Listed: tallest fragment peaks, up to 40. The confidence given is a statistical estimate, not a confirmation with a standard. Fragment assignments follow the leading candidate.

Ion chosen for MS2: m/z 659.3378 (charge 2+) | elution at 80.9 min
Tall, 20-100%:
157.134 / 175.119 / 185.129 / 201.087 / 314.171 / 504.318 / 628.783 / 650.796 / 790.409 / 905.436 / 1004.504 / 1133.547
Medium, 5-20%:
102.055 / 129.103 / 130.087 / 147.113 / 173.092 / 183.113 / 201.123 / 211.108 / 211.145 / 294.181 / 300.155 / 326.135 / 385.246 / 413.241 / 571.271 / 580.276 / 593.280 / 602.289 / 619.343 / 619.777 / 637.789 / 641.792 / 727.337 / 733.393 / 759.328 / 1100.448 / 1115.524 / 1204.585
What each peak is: 147.11 y1, 294.18 y2, 504.32 y4, 619.34 y5, 733.39 y6, 790.41 y7, 905.44 y8, 1004.50 y9, 1133.55 y10, 1204.59 y11, 185.13 b2, 314.17 b3, 413.24 b4, 129.10 y1-H2O, 130.09 y1-NH3, 157.13 a2, 385.25 a4, 173.09 int(AE-CO), 201.09 int(AE), 211.15 int(PL), 300.16 int(AEV), 102.06 imm(E)
Peptide: IAEVDGNDPLFK
Certainty: 99%
Competing matches: nothing close
PTMs: none
Elemental formula: C59H92N14O20
Theoretical neutral mass: 1316.6612 Da
Backbone bonds with an ion: 10 of 11
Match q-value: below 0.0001
Species: Escherichia coli

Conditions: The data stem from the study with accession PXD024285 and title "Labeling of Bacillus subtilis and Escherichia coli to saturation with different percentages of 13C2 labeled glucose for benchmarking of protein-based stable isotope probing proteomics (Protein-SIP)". The study covers Escherichia coli and Bacillus subtilis subsp. subtilis 6051-HGW. Sample details: strain: K12; material: cells; medium: M9 minimal medium with glucose; treatment: glucose-2-13C labeling; dose: 0% 13C2 glucose (natural abundance). The proteins were cleaved with trypsin. Instrument = Q Exactive Plus; fragmentation = HCD.